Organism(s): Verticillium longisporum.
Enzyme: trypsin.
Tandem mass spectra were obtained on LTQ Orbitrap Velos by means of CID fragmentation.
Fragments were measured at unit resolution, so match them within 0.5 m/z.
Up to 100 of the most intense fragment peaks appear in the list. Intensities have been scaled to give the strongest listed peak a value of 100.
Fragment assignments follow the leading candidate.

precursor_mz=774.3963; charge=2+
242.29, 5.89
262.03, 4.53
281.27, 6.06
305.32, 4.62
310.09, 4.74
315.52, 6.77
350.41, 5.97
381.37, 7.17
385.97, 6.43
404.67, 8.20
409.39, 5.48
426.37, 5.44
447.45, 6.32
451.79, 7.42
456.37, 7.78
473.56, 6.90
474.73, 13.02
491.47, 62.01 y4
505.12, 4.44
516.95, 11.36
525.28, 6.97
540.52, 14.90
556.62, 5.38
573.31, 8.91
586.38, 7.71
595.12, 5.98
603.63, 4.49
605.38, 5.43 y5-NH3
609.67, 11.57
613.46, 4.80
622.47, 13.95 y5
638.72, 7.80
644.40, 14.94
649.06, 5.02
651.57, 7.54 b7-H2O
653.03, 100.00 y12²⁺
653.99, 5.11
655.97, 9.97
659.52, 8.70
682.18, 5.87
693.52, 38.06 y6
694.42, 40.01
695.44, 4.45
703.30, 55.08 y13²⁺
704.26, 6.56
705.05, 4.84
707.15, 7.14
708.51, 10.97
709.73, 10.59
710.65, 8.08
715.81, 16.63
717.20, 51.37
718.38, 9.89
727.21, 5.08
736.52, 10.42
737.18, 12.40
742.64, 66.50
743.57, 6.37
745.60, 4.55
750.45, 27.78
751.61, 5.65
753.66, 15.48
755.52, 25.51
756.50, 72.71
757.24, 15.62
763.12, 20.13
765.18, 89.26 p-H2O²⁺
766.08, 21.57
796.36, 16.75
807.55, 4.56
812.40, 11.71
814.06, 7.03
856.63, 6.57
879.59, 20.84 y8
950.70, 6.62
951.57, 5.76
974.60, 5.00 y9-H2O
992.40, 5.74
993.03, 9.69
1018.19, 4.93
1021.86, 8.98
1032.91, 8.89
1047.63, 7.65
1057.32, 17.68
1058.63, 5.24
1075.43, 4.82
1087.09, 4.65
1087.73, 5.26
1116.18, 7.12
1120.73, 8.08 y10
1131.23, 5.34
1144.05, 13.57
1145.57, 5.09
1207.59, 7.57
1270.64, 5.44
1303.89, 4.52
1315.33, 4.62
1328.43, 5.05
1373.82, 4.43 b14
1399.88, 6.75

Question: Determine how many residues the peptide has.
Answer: The peptide is 15 residues long.

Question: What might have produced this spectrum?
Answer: AATPSQIVSAMSQTR
Match confidence: 99%

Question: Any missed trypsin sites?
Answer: None.

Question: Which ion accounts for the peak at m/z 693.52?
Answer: The peak at m/z 693.52 belongs to y6, i.e. the last 6 residues (AMSQTR), charge 1+.